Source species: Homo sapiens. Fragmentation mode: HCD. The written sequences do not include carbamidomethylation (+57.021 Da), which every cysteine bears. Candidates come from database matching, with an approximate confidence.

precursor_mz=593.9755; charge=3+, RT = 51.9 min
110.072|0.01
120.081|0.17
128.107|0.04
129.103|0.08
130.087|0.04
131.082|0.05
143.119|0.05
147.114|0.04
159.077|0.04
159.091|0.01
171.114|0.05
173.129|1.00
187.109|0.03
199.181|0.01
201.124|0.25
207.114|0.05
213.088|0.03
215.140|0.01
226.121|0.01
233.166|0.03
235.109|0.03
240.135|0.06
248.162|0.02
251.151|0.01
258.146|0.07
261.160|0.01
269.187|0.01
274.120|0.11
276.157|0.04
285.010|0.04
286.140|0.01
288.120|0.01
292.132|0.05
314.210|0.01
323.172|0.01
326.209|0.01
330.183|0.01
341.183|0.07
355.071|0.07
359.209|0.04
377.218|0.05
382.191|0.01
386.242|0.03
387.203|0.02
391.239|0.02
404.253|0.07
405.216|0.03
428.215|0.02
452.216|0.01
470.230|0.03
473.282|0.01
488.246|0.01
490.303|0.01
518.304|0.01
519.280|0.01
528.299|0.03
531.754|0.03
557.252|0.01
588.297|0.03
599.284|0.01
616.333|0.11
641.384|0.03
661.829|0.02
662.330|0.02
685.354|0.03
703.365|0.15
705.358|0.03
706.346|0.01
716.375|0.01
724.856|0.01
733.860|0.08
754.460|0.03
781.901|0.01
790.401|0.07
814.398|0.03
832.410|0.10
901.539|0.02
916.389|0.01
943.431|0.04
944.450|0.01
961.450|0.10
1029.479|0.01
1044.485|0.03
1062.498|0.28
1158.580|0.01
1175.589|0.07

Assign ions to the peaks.
147.114 -> y1 +K, 276.157 -> y2 +E, 404.253 -> y3 +K, 519.280 -> y4 +D, 616.333 -> y5 +P, 703.365 -> y6 +S, 832.410 -> y7 +E, 961.450 -> y8 +E, 1062.498 -> y9 +T, 531.754 -> y9++, 1175.589 -> y10 +L, 588.297 -> y10++, 661.829 -> y11++ +F, 733.860 -> y13++ +GS, 790.401 -> y14++ +L, 201.124 -> b2 +SL, 314.210 -> b3 +L, 129.103 -> y1-H2O, 130.087 -> y1-NH3, 258.146 -> y2-H2O, 386.242 -> y3-H2O, 685.354 -> y6-H2O, 814.398 -> y7-H2O, 1044.485 -> y9-H2O, 724.856 -> y13-H2O++, 173.129 -> a2, 143.119 -> internal-LG-CO, 171.114 -> internal-LG, 207.114 -> internal-SF-CO, 213.088 -> internal-PD, 215.140 -> internal-LT, 233.166 -> internal-FL-CO, 235.109 -> internal-SF, 261.160 -> internal-FL, 274.120 -> internal-GSF-H2O, 292.132 -> internal-GSF, 341.183 -> internal-PDK, 405.216 -> internal-LGSF, 428.215 -> internal-SPDK, 470.230 -> internal-PDKE, 120.081 -> F immonium, 662.330 -> y11++ 13C

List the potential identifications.
SLLGSFLTEESPDKEK (confident, 99%)

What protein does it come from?
Rho guanine nucleotide exchange factor 35 (ARHGEF35, A5YM69), residues 464 to 479.

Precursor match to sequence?
The calculated value is m/z 593.9719, and the resulting error is +6.1 ppm.